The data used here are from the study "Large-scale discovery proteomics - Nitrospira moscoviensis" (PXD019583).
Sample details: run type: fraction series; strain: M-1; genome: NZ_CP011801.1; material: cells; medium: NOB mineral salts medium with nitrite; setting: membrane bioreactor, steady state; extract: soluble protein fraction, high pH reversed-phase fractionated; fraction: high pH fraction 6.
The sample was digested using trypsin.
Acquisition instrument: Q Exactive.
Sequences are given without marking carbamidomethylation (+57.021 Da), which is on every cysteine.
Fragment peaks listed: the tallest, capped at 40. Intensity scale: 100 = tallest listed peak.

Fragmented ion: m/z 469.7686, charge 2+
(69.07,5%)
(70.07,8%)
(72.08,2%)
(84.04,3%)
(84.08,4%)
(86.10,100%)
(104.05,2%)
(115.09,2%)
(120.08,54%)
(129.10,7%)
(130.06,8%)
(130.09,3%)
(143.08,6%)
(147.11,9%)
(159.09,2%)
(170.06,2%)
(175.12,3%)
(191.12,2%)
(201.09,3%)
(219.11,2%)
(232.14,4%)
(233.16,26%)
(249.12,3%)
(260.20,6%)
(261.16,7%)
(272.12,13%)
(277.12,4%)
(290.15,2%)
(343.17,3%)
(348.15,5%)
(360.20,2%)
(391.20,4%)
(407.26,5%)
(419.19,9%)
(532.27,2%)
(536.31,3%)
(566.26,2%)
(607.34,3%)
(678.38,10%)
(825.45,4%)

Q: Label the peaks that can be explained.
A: 147.11: y1, 260.20: y2, 407.26: y3, 536.31: y4, 607.34: y5, 678.38: y6, 825.45: y7, 261.16: b2, 532.27: b5, 129.10: y1-H2O, 130.09: y1-NH3, 233.16: a2, 115.09: internal AA-CO, 143.08: internal AA, 191.12: internal FA-CO, 201.09: internal AE, 219.11: internal FA, 249.12: internal EF-CO, 272.12: internal AAE, 277.12: internal EF, 290.15: internal FAA, 348.15: internal AEF, 419.19: internal FAAE, 84.04: imm E-H2O, 84.08: imm K-NH3, 86.10: imm L/I, 120.08: imm F

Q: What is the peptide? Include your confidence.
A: IFAAEFIK - firm, 99%

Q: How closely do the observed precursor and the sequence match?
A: The error is -5.0 ppm, given a calculated m/z of 469.7709.